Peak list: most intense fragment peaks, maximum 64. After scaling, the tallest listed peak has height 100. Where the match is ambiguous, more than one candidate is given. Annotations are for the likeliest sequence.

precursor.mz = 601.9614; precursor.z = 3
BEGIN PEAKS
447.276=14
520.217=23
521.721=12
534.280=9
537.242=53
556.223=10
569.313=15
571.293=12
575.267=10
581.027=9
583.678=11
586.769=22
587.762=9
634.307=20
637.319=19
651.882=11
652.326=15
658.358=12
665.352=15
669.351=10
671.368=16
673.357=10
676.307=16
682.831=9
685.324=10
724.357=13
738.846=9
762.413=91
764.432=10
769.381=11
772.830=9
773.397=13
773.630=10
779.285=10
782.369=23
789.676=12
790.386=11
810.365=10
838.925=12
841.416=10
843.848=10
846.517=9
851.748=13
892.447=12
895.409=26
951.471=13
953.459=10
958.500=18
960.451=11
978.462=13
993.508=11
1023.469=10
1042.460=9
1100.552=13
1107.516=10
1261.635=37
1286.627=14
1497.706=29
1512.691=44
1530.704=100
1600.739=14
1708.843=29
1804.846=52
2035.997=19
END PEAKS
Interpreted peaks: {"y5": 665.352, "y6 +P": 762.413, "b4": 537.242, "b5 +P": 634.307, "b7 +FN": 895.409, "b8 +M(ox)": 1042.460, "b8++": 521.721, "y11-NH3++": 682.831, "b4-NH3": 520.217, "b12-NH3": 1512.691}
Best hit: KFM(ox)NPFNM(ox)PNLYQK
Certainty: probable, 90%
Modifications: oxidation on M3 and oxidation on M8
Elemental formula: C82H122N20O22S2
Mass error: +7.7 ppm
Share of listed intensity explained: 26%
Protein: Stress-induced-phosphoprotein 1 (STIP1, P31948)
Protein positions: 123-136

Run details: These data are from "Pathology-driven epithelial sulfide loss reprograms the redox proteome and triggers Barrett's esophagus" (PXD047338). Source species: Homo sapiens. Experimental condition: material: esophageal biopsy. Cleavage enzyme: trypsin. Acquired on timsTOF Pro 2.